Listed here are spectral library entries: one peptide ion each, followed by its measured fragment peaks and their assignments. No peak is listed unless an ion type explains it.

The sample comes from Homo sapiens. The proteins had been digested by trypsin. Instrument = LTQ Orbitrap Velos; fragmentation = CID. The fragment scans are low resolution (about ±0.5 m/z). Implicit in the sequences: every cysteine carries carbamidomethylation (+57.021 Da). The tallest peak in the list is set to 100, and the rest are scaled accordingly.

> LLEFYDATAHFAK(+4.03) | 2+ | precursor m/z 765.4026
"356.34","12" b3;
"369.27","16" y3;
"506.26","18" y4;
"577.30","21" y5;
"587.98","25" y10^2+;
"652.51","38" y11^2+;
"678.37","36" y6;
"679.41","20" y6 13C;
"708.86","39" y12^2+;
"864.41","95" y8;
"865.42","43" y8 13C;
"1027.41","100" y9;
"1028.40","50" y9 13C;
"1174.54","57" y10;
"1175.49","35" y10 13C;
"1285.59","11" y11-18;
"1303.57","36" y11;
"1304.54","30" y11 13C;
"1379.69","12" b12
Assignment confidence: 0.99

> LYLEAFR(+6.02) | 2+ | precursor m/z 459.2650
"136.02","6" Y immonium;
"249.18","40" a2;
"277.17","25" b2;
"328.29","6" y2;
"362.27","4" a3;
"390.20","6" b3;
"399.32","9" y3;
"528.20","34" y4;
"529.21","7" y4 13C;
"641.33","100" y5;
"642.31","20" y5 13C;
"804.37","9" y6
Assignment confidence: 0.99

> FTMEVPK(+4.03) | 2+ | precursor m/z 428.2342
"221.13","25" a2;
"248.21","10" y2;
"249.14","22" b2;
"347.39","5" y3;
"362.24","5" b3-18;
"476.39","12" y4;
"477.37","5" y4 13C;
"607.31","100" y5;
"608.33","35" b5;
"708.39","24" y6;
"709.39","8" y6 13C
Assignment confidence: 0.99

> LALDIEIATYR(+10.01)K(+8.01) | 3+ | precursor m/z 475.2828
"157.09","4" a2;
"185.10","5" b2;
"395.13","2" b4-18;
"506.34","7" y8^2+;
"563.89","14" y9^2+;
"620.44","100" y10^2+;
"655.30","5" b6;
"656.16","22" y11^2+ or y5
Assignment confidence: 0.99